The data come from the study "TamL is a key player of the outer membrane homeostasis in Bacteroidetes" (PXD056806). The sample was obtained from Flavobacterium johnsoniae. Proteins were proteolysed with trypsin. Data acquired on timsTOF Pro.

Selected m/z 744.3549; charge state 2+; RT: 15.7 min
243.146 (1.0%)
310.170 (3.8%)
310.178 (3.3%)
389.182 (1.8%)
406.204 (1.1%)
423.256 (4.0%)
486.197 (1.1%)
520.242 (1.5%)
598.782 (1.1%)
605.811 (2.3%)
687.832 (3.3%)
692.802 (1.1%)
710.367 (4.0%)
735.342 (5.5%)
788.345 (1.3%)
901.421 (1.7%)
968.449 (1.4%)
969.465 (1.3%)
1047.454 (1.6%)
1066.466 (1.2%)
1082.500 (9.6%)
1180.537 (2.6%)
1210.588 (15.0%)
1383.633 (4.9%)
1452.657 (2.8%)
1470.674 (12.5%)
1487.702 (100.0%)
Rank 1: NYKNEETGEIYK [very high, 99%]
PTMs: none
Chemical formula: C65H98N16O24
Monoisotopic mass: 1486.6940 Da
Mass error: +0.8 ppm
Measured neutral mass: 1486.695 Da
Order taken from the database: N1-Y2, T7-E9, Y11-K12
Ion assignments: 310.178: y(2); 389.182: b(3)-NH3; 406.204: b(3); 423.256: y(3); 520.242: b(4); 605.811: y(10)++; 710.367: y(6); 735.342: precursor-H2O++; 968.449: y(8); 1047.454: b(9)-H2O; 1082.500: y(9); 1210.588: y(10)